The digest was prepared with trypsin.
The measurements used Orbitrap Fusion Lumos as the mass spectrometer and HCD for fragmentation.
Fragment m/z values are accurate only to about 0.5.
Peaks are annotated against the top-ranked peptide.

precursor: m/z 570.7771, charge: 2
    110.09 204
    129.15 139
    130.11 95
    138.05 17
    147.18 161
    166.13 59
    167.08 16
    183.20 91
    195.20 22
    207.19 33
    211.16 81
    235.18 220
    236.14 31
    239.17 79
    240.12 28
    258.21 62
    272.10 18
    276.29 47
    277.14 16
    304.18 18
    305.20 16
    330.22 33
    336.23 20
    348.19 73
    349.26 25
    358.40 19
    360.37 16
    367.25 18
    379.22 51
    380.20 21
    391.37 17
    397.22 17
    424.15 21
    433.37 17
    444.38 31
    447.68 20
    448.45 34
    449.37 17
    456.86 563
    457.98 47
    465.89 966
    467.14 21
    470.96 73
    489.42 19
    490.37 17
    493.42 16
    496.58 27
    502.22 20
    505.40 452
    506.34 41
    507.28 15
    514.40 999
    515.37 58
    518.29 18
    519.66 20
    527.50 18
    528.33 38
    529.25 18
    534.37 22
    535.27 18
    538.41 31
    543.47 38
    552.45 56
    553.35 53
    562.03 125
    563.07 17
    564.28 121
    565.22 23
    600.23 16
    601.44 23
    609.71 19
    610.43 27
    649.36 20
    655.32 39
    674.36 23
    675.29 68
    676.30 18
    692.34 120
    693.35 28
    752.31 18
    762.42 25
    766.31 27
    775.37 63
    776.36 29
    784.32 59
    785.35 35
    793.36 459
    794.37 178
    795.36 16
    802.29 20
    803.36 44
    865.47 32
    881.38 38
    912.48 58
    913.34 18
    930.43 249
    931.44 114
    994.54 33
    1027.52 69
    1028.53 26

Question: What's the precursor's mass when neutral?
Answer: Mass (neutral) 1139.540 Da, computed as (m/z − 1.00728) × 2.

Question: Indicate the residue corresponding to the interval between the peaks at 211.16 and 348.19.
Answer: The interval measures 137.03 and matches histidine (H), residue mass 137.06.

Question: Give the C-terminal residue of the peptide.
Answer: Lysine [K].

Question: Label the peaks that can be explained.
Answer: y_1 147.18, y_2 276.29, y_3 379.22, y_5 564.28, y_6 692.34, y_7 793.36, y_8 930.43, y_8++ 465.89, y_9 1027.52, y_9++ 514.40, b_2 211.16, b_3 348.19, b_7 762.42, b_8 865.47, b_9 994.54, y_1-H2O 129.15, y_2-H2O 258.21, y_6-H2O 674.36, y_6-NH3 675.29, y_7-H2O 775.37, y_8-H2O 912.48, y_8-H2O++ 456.86, y_9-H2O++ 505.40, b_3-H2O 330.22, a_2 183.20, precursor-H2O++ 562.03, H immonium 110.09, y_5 13C 565.22, y_6-NH3 13C 676.30, y_6 13C 693.35, y_7 13C 794.37, y_8-H2O 13C 913.34, y_8 13C 931.44, y_9 13C 1028.53

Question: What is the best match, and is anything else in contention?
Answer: IPHTQGQCEK (firm, 99%)

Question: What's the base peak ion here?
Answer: m/z: 514.40 | Ion: y_9++ | Description: the last 9 residues (PHTQGQCEK), charge 2+

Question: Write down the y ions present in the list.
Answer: y1, y2, y3, y5, y6, y7, y8 and y9.